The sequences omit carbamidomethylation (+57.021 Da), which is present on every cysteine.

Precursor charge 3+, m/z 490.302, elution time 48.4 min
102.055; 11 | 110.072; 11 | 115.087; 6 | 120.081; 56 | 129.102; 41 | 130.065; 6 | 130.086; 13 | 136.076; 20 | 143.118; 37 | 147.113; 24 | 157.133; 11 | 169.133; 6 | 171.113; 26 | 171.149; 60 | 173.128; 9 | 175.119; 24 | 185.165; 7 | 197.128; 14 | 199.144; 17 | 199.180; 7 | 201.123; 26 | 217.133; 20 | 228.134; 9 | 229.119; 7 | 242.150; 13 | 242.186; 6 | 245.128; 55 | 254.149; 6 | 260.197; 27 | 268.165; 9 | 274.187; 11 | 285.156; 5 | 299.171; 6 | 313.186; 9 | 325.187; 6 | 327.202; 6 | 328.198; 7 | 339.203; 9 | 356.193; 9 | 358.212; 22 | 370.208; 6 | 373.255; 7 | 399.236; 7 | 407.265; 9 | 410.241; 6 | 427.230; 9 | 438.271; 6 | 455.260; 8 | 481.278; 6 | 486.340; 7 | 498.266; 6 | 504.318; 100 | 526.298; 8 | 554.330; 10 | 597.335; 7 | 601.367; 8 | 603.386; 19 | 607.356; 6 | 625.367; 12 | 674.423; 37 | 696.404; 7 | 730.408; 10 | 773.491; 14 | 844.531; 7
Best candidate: VVGGLGAAAVAVPFIK, 99%
Molecular formula: C70H117N17O17
Matched intensity: 71%
Bonds covered: 11 of 15
Protein match: Ubiquinol-cytochrome c reductase iron-sulfur subunit (VSAL_I2662, B6ELJ3)
Position in protein: 25-40
Organism: Aliivibrio salmonicida
Measured neutral mass: 1467.884 Da
Residues the ladder does not order: L5-A7
Assignments: 120.081 [imm F]; 129.102 [y1-H2O]; 130.086 [y1-NH3]; 143.118 [internal GL-CO]; 147.113 [y1]; 169.133 [internal VP-CO]; 171.113 [internal GL]; 171.149 [a2]; 197.128 [internal VP]; 199.144 [b2]; 217.133 [internal PF-CO]; 228.134 [internal GGL]; 242.150 [internal LGA]; 242.186 [y2-H2O]; 245.128 [internal PF]; 260.197 [y2]; 268.165 [internal AVP]; 285.156 [internal GGLG]; 299.171 [internal GLGA]; 313.186 [b4]; 327.202 [internal VGGL]; 358.212 [internal PFI]; 407.265 [y3]; 504.318 [y4]; 554.330 [b7]; 603.386 [y5]; 607.356 [b8-H2O]; 625.367 [b8]; 674.423 [y6]; 696.404 [b9]; 773.491 [y7]; 844.531 [y8]

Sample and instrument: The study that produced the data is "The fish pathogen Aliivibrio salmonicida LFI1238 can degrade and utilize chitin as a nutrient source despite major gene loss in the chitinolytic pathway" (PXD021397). Species sampled: Aliivibrio salmonicida LFI1238. Experimental condition: strain: LFI1238; medium: minimal medium with 1% beta-chitin as sole carbon source; time: mid-exponential phase. Protein cleavage by trypsin. Recorded with HCD fragmentation (instrument: Q Exactive).